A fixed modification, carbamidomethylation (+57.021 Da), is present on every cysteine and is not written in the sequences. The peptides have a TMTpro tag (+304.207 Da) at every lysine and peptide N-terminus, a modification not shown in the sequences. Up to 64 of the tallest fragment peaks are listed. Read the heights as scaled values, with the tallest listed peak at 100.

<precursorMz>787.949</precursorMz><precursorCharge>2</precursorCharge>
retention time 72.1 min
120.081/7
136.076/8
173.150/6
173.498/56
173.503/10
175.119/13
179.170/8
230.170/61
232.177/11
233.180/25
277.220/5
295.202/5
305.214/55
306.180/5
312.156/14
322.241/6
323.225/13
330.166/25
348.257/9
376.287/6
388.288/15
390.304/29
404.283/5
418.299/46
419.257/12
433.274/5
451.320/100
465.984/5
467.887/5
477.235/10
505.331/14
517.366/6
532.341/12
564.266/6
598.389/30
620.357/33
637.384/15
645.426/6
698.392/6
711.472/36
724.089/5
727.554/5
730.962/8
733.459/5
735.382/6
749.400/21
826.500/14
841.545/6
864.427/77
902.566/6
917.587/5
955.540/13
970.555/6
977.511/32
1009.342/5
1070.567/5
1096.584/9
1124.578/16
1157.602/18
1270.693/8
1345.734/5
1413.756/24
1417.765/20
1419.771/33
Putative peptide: LSDEDLFK
Assignment confidence: 0.99
Also possible: none
PTMs: only the fixed ones
Formula: C59[13C]14H117N11[15N]4O22
Calculated monoisotopic mass: 1573.8849 Da
Bond coverage: 7 of 7
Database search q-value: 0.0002
Observed mass: 1573.883 Da
Residues the ladder does not order: none
Ions assigned:
imm F	120.08
whole tag	305.21
a1	390.30
b1	418.30
y1	451.32
b2	505.33
y2	598.39
b3	620.36
y3	711.47
b4	749.40
y4	826.50
b5	864.43
y5	955.54
b6	977.51
y6	1070.57
a7	1096.58
b7	1124.58
y7	1157.60

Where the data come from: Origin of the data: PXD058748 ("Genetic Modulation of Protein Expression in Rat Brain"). The analysed material came from Rattus norvegicus. Recorded for this sample: material: whole brain. Proteins were subjected to digestion with trypsin. The spectra come from Orbitrap Fusion, and fragmentation was by HCD.